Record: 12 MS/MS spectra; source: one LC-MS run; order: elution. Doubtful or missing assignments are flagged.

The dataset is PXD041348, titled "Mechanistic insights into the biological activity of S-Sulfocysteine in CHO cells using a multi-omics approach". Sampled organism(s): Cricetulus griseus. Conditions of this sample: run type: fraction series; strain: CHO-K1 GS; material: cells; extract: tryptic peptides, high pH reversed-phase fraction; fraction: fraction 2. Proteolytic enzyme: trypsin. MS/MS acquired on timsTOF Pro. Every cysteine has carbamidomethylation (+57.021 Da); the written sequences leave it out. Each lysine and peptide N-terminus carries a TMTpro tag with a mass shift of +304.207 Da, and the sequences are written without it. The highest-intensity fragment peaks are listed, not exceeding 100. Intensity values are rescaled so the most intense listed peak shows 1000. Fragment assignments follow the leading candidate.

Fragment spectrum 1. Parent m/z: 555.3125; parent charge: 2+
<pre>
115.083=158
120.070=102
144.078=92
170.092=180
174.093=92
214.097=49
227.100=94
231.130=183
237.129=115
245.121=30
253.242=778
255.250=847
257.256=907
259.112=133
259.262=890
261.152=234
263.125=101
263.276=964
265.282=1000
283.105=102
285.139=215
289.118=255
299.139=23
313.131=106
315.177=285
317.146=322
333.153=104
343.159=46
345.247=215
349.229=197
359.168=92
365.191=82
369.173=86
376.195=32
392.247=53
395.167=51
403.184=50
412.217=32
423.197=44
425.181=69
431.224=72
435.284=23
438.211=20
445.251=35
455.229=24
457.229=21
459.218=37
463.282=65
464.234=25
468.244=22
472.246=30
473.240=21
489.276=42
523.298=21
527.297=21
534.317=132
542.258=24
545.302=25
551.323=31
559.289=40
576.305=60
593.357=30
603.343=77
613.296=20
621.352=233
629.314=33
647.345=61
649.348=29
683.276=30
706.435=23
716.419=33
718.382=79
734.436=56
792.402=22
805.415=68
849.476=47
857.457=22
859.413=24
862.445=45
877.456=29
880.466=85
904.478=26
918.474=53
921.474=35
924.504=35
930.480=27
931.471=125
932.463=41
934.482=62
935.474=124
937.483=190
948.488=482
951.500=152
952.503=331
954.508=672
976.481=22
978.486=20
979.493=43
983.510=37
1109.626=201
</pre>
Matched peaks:
245.121,y2-NH3
359.168,y3-NH3
376.195,y3
392.247,b1
435.284,a2
463.282,b2
472.246,y4-NH3
489.276,y4
534.317,b3
559.289,y5-NH3
576.305,y5
593.357,a4
603.343,b4-H2O
621.352,b4
647.345,y6
706.435,a5
716.419,b5-H2O
718.382,y7
734.436,b5
918.474,b7-NH3
1109.626,prec
What it could be:
1. SAASLNSR - highly likely

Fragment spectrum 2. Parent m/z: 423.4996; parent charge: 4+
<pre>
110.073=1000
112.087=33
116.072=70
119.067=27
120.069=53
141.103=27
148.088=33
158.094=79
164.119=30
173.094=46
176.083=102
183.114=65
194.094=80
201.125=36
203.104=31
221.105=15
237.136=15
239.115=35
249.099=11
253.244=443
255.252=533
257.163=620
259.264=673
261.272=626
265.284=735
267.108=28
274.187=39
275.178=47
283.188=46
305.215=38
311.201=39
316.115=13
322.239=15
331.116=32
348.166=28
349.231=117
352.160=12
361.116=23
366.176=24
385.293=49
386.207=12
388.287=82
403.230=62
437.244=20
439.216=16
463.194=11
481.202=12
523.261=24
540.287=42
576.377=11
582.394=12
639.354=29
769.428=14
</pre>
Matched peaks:
110.073,immonium H
112.087,immonium R-NH3
158.094,y1-NH3
257.163,y2-NH3
274.187,y2
305.215,intact tag
316.115,int(AED)
348.166,int(VHE-H2O)
352.160,int(DVH)
366.176,int(VHE)
386.207,y3-NH3
403.230,y3
481.202,int(EDVH)
523.261,y4-NH3
540.287,y4
639.354,y5
What it could be:
1. KAEDVHEVR - almost certain

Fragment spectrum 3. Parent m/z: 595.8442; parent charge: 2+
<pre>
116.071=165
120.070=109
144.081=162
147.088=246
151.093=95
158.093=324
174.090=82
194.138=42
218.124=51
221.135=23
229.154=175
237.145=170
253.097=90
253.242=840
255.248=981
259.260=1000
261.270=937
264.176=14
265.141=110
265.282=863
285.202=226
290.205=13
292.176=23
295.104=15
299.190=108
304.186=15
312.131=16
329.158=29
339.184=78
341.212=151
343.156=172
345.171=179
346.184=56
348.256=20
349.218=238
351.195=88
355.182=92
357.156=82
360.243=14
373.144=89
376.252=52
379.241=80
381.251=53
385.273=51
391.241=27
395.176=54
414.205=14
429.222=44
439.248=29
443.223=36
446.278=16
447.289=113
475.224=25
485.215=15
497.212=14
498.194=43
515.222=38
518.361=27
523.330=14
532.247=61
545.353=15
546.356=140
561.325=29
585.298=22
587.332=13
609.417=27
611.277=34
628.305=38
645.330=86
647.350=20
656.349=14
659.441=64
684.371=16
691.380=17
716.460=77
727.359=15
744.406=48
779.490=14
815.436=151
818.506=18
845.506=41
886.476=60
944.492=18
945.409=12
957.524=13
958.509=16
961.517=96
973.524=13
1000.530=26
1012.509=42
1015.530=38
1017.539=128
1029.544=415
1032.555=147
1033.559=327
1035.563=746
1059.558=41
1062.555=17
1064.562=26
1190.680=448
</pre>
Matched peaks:
158.093,y1-NH3
329.158,y3-NH3
346.184,y3
348.256,a1
376.252,b1
447.289,b2
475.224,y4
515.222,y5-NH3
518.361,a3
532.247,y5
546.356,b3
587.332,prec-NH3^2+
628.305,y6-NH3
645.330,y6
659.441,b4
716.460,b5
744.406,y7
815.436,y8
845.506,b6
1190.680,prec
What it could be:
1. AAVLGENGR - highly likely

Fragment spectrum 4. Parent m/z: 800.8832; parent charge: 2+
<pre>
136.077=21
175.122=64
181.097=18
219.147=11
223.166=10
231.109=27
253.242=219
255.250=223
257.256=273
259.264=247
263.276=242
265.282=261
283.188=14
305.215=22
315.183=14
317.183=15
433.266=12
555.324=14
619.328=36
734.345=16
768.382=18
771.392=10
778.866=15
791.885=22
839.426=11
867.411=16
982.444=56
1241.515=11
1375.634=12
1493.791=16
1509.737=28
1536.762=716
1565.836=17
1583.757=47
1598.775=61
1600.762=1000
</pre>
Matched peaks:
175.122,y1
305.215,intact tag
555.324,y5-CH4SO
619.328,y5
734.345,y6
791.885,prec-H2O^2+
839.426,a5
867.411,b5
982.444,b6
1600.762,prec
What it could be:
1. SLCSDDTPM[Oxidation]VR - highly likely

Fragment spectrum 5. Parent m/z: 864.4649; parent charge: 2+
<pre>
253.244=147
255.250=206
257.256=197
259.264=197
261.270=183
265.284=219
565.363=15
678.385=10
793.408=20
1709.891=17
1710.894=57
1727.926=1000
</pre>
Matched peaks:
565.363,y2
678.385,b3
793.408,b4
1727.926,prec
What it could be:
1. MIEDQNQNK - highly likely

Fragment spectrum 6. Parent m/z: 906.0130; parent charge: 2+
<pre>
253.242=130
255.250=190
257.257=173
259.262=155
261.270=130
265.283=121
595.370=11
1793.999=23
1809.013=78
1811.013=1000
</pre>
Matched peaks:
595.370,y3
1811.013,prec
What it could be:
1. LVNEQQAEGSK - about even

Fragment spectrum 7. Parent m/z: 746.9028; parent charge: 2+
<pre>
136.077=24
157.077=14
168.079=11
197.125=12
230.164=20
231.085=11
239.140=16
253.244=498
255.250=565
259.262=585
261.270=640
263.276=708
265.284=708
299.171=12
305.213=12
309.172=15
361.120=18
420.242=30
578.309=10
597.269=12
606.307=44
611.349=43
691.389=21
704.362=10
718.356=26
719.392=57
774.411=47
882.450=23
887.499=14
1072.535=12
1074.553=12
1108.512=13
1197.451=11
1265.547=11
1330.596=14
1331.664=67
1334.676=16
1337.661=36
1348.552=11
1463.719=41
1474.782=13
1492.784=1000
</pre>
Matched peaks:
136.077,immonium Y
305.213,intact tag
420.242,b1
578.309,a3
606.307,b3
611.349,y2
719.392,b4
774.411,y3
882.450,b5
887.499,y4
What it could be:
1. DGEIYCK - highly likely

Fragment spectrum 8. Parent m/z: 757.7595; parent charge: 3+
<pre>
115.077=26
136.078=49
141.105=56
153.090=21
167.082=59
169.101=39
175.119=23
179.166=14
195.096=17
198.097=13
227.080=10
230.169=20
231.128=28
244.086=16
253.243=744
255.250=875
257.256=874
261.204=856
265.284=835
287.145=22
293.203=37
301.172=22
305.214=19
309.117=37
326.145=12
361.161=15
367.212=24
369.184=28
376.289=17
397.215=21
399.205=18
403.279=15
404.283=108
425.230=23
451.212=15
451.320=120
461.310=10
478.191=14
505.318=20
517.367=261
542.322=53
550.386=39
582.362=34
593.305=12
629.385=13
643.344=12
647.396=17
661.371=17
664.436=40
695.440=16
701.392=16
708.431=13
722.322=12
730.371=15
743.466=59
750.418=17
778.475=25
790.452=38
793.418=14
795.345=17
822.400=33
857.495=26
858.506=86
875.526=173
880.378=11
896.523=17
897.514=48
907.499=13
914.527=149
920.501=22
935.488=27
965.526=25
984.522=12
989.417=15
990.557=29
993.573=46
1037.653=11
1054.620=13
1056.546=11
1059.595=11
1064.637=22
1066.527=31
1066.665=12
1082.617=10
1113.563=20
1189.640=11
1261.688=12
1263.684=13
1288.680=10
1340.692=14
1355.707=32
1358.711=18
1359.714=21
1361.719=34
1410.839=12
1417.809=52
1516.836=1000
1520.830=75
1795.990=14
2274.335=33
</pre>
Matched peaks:
305.214,intact tag
376.289,a1
404.283,b1
451.320,y1
517.367,b2
550.386,y2
664.436,y3
743.466,b4
778.475,y4
858.506,y5-NH3
875.526,y5
896.523,b6-H2O
914.527,b6
990.557,y6
993.573,b7-H2O
1054.620,a8
1082.617,b8
1189.640,y8
What it could be:
1. VIPENGPAAQDPNNVK - almost certain

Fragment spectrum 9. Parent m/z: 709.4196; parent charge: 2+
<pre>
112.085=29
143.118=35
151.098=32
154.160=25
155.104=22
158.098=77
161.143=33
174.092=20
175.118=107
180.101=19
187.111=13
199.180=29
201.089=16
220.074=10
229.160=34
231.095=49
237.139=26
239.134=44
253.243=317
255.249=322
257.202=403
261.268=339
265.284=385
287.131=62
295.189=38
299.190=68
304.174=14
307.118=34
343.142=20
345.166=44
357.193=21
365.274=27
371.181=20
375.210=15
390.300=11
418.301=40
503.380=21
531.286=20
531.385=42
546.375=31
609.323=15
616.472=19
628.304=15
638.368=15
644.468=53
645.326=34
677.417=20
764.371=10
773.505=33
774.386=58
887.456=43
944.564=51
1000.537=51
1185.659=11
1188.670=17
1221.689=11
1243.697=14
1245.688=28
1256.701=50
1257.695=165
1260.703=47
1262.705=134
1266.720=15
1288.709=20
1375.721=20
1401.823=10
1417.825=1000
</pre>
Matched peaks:
112.085,immonium R-NH3
175.118,y1
287.131,y2-NH3
357.193,y3-H2O
390.300,a1
418.301,b1
503.380,a2
531.286,y5
531.385,b2
616.472,a3
628.304,y6-NH3
644.468,b3
645.326,y6
773.505,b4
774.386,y7
887.456,y8
944.564,b6
1000.537,y9
1243.697,b9
1417.825,prec
What it could be:
1. ILIENGVAER - highly likely

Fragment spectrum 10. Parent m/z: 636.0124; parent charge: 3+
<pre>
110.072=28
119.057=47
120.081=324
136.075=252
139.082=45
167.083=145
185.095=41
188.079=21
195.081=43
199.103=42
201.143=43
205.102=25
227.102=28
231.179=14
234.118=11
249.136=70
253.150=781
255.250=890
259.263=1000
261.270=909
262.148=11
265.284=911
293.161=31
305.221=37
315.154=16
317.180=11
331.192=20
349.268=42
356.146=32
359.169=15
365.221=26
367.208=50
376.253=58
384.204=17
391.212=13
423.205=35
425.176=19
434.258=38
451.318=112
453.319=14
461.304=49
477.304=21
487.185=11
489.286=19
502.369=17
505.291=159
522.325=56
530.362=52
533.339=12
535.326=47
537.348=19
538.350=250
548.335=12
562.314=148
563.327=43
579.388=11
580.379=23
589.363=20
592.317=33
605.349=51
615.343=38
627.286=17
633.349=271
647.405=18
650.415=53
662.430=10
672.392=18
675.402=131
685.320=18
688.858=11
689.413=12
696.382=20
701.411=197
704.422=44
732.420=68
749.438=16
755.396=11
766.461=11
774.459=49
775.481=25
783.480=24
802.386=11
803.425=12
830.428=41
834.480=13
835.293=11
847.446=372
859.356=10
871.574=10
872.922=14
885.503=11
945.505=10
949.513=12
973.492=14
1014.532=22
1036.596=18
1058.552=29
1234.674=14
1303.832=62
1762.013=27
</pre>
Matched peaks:
120.081,immonium F
136.075,immonium Y
359.169,int(PNF)
376.253,b1
451.318,y1
477.304,a2
505.291,b2
538.350,y2
605.349,a3
615.343,b3-H2O
633.349,b3
701.411,y3
704.422,a4
732.420,b4
830.428,b5-NH3
847.446,b5
945.505,y5-NH3
1058.552,b7
What it could be:
1. AEQVDPNFYSK - almost certain

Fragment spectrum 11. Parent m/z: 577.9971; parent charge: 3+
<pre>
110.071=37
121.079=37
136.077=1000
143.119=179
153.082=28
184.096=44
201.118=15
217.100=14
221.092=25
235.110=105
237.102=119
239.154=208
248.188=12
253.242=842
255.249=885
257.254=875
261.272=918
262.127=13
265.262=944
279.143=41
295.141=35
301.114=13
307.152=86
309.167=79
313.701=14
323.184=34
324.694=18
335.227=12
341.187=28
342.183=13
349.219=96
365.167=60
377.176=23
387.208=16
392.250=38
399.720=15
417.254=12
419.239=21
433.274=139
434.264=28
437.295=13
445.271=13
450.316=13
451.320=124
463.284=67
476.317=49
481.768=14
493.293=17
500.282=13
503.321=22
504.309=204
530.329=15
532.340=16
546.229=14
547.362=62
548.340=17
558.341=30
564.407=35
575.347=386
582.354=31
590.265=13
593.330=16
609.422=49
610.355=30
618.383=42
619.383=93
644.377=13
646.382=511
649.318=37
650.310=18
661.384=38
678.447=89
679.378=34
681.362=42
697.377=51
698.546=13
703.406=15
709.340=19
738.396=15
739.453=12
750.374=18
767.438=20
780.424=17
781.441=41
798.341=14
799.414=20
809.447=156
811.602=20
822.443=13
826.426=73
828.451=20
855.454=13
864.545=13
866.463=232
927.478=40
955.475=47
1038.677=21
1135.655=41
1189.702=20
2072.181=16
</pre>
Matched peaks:
392.250,b1
445.271,b2-H2O
451.320,y1
463.284,b2
564.407,y2
582.354,a3
610.355,b3
678.447,y3
679.378,b4-H2O
697.377,b4
826.426,b5
927.478,a6
955.475,b6
What it could be:
1. SAFSEEVNIK - highly likely

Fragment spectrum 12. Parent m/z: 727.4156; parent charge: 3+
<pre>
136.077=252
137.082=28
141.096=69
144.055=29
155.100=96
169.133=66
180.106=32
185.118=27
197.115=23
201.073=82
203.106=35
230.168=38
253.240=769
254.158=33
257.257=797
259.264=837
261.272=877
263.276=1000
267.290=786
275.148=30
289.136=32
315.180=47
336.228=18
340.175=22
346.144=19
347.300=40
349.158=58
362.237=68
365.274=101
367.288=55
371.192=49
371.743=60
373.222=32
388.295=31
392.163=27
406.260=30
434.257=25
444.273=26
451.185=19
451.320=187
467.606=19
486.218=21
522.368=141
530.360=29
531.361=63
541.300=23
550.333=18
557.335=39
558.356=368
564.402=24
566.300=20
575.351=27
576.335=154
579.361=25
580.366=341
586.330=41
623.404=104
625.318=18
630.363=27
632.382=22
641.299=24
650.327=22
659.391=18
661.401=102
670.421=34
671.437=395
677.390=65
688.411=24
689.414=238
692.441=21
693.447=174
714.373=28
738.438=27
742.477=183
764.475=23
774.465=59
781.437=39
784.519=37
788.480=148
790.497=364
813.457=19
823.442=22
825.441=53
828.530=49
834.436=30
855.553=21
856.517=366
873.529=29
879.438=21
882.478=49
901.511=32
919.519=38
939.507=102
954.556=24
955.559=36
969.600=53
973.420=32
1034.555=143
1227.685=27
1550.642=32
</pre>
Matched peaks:
136.077,immonium Y
137.082,immonium Y iso1
362.237,b1
451.320,y1
486.218,int(NIEE)
530.360,a3
558.356,b3
580.366,y2
671.437,b4
693.447,y3
742.477,b5
790.497,y4
828.530,a6
856.517,b6
901.511,y13-NH3^2+
969.600,b7
1227.685,b9
What it could be:
1. GPVLANIEEYPIEK - almost certain
Likely co-fragmented peptide: GVDIVMDPLGGSDTAK, 3+, precursor 728.40. Ions: y3 623.404, b4 689.414, b5 788.480, y6 882.478, b6 919.519, y7 939.507, b7 1034.555